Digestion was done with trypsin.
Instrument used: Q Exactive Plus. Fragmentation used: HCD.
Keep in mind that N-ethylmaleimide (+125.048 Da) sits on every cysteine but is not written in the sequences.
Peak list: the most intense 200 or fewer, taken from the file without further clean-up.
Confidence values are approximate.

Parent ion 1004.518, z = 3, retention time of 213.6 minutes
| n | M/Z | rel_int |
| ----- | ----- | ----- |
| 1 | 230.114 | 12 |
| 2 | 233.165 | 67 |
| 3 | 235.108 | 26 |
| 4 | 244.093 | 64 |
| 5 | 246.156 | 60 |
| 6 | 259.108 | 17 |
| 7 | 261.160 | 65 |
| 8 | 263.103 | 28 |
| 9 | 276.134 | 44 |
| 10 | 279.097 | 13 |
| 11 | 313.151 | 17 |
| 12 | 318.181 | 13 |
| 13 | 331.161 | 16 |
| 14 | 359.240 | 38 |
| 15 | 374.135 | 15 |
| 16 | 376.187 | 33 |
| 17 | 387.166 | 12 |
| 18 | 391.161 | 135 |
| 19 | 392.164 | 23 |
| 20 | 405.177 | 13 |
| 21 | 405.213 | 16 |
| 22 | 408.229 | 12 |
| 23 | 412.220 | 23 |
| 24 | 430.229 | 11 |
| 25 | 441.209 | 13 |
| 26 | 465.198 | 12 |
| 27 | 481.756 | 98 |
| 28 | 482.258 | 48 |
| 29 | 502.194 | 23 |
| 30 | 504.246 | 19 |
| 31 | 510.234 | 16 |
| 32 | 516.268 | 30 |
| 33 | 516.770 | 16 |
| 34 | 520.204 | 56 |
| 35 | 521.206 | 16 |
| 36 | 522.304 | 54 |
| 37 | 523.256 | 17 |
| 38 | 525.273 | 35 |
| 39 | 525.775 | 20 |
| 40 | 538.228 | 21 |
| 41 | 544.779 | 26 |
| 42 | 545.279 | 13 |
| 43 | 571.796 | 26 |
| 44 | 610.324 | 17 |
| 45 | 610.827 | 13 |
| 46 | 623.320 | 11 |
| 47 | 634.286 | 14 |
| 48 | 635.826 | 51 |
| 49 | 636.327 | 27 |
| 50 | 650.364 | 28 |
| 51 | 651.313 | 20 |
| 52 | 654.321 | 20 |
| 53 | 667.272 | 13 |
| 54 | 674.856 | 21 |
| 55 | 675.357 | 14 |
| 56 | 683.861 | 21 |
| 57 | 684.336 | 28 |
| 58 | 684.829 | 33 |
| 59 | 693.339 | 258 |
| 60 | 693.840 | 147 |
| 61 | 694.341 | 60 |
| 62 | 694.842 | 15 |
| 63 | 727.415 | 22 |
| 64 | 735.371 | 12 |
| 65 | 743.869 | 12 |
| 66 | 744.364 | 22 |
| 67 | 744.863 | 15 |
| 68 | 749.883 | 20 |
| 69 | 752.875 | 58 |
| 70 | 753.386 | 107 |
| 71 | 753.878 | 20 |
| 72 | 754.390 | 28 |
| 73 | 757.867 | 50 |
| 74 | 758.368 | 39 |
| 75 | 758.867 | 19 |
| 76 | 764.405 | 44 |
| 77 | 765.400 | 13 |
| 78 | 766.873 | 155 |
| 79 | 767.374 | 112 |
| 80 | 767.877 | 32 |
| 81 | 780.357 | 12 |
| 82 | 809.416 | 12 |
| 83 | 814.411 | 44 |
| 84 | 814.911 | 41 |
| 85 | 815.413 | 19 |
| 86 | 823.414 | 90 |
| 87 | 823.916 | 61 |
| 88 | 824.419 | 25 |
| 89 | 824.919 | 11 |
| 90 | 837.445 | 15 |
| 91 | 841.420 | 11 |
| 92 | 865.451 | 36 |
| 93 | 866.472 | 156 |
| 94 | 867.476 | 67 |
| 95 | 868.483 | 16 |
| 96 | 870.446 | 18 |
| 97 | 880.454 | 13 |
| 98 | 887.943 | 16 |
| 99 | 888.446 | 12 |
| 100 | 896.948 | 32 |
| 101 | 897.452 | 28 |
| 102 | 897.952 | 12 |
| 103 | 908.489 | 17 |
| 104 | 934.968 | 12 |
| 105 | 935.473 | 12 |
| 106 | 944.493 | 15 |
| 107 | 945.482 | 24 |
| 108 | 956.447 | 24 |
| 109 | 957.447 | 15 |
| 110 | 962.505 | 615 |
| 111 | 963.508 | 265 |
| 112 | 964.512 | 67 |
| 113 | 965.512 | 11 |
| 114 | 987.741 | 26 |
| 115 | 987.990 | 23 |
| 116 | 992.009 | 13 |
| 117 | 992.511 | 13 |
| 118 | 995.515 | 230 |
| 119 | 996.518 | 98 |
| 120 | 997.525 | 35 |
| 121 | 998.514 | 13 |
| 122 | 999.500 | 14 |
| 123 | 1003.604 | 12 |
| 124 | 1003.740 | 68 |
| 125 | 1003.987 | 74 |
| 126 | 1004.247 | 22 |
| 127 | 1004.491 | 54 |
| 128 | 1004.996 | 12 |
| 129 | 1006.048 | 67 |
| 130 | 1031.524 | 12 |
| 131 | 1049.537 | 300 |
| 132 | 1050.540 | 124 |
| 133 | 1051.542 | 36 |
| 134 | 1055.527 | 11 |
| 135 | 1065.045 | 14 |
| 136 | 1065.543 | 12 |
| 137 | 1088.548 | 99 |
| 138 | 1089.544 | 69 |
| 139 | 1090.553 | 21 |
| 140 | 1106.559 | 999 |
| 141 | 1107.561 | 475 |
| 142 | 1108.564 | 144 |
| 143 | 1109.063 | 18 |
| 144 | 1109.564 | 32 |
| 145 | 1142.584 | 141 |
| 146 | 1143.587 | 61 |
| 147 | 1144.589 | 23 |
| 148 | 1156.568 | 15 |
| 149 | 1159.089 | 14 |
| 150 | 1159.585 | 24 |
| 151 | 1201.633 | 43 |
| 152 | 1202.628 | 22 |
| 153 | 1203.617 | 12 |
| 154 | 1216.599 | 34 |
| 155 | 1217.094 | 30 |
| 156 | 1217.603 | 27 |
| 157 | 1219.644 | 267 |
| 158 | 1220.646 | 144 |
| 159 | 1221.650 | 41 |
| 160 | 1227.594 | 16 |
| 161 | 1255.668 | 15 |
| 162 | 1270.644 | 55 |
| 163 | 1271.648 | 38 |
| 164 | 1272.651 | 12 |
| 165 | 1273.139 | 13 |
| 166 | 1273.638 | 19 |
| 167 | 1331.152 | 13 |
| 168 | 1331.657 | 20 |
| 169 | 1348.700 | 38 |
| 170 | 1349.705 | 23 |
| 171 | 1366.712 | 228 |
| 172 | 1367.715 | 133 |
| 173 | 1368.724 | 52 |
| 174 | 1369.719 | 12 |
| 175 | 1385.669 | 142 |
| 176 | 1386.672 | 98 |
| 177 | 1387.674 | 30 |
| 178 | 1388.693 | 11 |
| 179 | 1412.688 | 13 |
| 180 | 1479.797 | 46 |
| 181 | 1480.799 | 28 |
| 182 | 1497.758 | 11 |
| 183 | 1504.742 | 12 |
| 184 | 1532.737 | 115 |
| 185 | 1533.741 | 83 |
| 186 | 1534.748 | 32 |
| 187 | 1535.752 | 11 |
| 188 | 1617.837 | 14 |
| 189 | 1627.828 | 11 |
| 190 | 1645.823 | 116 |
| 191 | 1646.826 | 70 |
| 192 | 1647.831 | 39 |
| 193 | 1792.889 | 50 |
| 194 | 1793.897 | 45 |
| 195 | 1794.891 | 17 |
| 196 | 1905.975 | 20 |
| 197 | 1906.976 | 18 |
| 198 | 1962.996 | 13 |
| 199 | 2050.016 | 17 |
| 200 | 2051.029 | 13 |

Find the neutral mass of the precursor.
Multiplying (m/z − 1.00728) by 3 gives a neutral mass of 3010.532 Da.

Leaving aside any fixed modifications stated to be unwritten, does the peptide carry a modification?
No, none.

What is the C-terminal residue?
Arginine [R].

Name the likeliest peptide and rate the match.
SAATVSHVLEFQDFLFLGSPTNQYLAR 99%

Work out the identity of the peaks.
y10: 1106.559
y8: 962.505
y10 13C: 1107.561
y9: 1049.537
y11: 1219.644
y8 13C: 963.508
b13^2: 693.339
b10: 995.515
y12: 1366.712
b9: 866.472
b14^2: 766.873
b13^2 13C: 693.840
y11 13C: 1220.646
y10 13C2: 1108.564
b13: 1385.669
b11: 1142.584
internal-FQD: 391.161
y12 13C: 1367.715
y9 13C: 1050.540
b15: 1645.823
b14: 1532.737
b14^2 13C: 767.374
b8: 753.386
y10-18: 1088.548
y8^2: 481.756
b10 13C: 996.518
b13 13C: 1386.672
b15^2: 823.414
b14 13C: 1533.741
b15 13C: 1646.826
y10-18 13C: 1089.544
y8 13C2: 964.512
b9 13C: 867.476
internal-FL-28: 233.165
internal-FL: 261.160
internal-QD: 244.093
b15^2 13C: 823.916
b11 13C: 1143.587
b13^2 13C2: 694.341
y2: 246.156
internal-EFQD: 520.204
b12: 1270.644
y4: 522.304
y12 13C2: 1368.724
b12^2: 635.826
b16: 1792.889
b14-18^2: 757.867
y8^2 13C: 482.258
y13: 1479.797
b16 13C: 1793.897
y6: 764.405
b15-18^2: 814.411
internal-FQ: 276.134
y11-18: 1201.633
y11 13C2: 1221.650
b15-18^2 13C: 814.911
b15 13C2: 1647.831
b14-18^2 13C: 758.368
y12-18: 1348.700
b12 13C: 1271.648
y3: 359.240
y7: 865.451
y9 13C2: 1051.542
y9^2: 525.273
b10 13C2: 997.525
b13-17^2: 684.829
internal-DFL: 376.187
b16^2: 896.948
y10 13C3: 1109.564
b14^2 13C2: 767.877
b14 13C2: 1534.748
y9-18^2: 516.268
b13 13C2: 1387.674
internal-DF: 263.103
b16^2 13C: 897.452
b8 13C: 754.390
y13 13C: 1480.799
b13-18^2: 684.336
y5: 650.364
b12^2 13C: 636.327
internal-DF-28: 235.108
b11^2: 571.796
y10-18^2: 544.779
b15^2 13C2: 824.419
y8-17: 945.482
y12-18 13C: 1349.705
internal-FQD 13C: 392.164
b11 13C2: 1144.589
b5-18: 412.220
y11-18 13C: 1202.628
y12^2: 683.861
y10-18 13C2: 1090.553
internal-FQDF: 538.228
y12-18^2: 674.856
b17: 1905.975
b7: 654.321
y9^2 13C: 525.775
internal-QDFL: 504.246
b15-18^2 13C2: 815.413
b14-18^2 13C2: 758.867
b17 13C: 1906.976
y11^2: 610.324
internal-DFLF: 523.256
b19: 2050.016
b4-18: 313.151
b16 13C2: 1794.891
internal-QYL: 405.213
b16-18^2: 887.943
b9 13C2: 868.483
y9-18^2 13C: 516.770
b4: 331.161
internal-EFQD 13C: 521.206
b13^2 13C3: 694.842
y8-18: 944.493
y12-18^2 13C: 675.357
a15: 1617.837
b20-18^2: 1065.045
internal-EFQ: 405.177
y11^2 13C: 610.827
y10-18^2 13C: 545.279
b19 13C: 2051.029
b18: 1962.996
internal-FLG: 318.181
internal-PTNQ: 441.209
parent-18^3: 998.514
b12 13C2: 1272.651
y12 13C3: 1369.719
internal-EFQ-18: 387.166
b16^2 13C2: 897.952
b3: 230.114
internal-FLF: 408.229
b16-18^2 13C: 888.446
y9-18: 1031.524
a14: 1504.742
b20-18^2 13C: 1065.543
b15^2 13C3: 824.919
b14 13C3: 1535.752
y8 13C3: 965.512
b5: 430.229

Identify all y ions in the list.
y2, y3, y4, y5, y6, y7, y8, y9, y10, y11, y12 and y13.

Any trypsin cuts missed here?
Zero missed sites.

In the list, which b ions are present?
b3, b4, b5, b7, b8, b9, b10, b11, b12, b13, b14, b15, b16, b17, b18 and b19.

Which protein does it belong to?
Adipocyte plasma membrane-associated protein Hemomucin (Hmu, Q9VB46), residues 379 to 405.